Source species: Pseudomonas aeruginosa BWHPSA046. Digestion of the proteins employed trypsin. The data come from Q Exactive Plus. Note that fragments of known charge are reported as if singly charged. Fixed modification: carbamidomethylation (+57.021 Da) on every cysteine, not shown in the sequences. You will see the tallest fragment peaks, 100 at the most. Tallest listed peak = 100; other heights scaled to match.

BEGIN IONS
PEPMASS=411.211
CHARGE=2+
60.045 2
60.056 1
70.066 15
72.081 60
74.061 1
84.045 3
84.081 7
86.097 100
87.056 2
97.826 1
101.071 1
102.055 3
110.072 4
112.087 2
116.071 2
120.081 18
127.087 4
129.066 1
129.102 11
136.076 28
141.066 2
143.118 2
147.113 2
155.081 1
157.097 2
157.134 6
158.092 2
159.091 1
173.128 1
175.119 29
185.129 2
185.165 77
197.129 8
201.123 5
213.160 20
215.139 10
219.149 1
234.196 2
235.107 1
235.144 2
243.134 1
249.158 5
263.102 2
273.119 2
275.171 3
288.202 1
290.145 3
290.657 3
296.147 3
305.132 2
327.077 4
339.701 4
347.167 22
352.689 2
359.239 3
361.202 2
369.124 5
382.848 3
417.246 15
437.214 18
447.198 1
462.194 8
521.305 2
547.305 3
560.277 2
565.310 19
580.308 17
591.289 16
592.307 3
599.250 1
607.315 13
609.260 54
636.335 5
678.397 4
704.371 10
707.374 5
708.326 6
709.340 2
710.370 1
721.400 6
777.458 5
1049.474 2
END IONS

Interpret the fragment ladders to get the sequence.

The precursor ion (m/z 411.211, charge 2+) has a neutral mass of 820.407 Da.

y series, reading in from the C-terminus, initial value water plus a proton (19.018):
y1 175.119: +156.101 = R
y2 290.145: +115.026 = D
y3 347.167: +57.022 = G
y4 462.194: +115.027 = D
y5 609.260: +147.066 = F
y6 708.326: +99.066 = V
Taking the last y ion from MH+ leaves 113.09 = L/I

The match is LVFDGDR (calculated mass 820.408 Da). The ladders do not distinguish L from I.

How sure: very strong
Ions assigned:
imm. V	72.08
imm. L/I	86.10
imm. R-NH3	112.09
imm. F	120.08
y1-NH3	158.09
y1	175.12
a2	185.17
b2	213.16
internal-FD-CO	235.11
internal-FD	263.10
y2-NH3	273.12
y2	290.15
y5 2+	305.13
y3	347.17
y4	462.19
y5	609.26
y6	708.33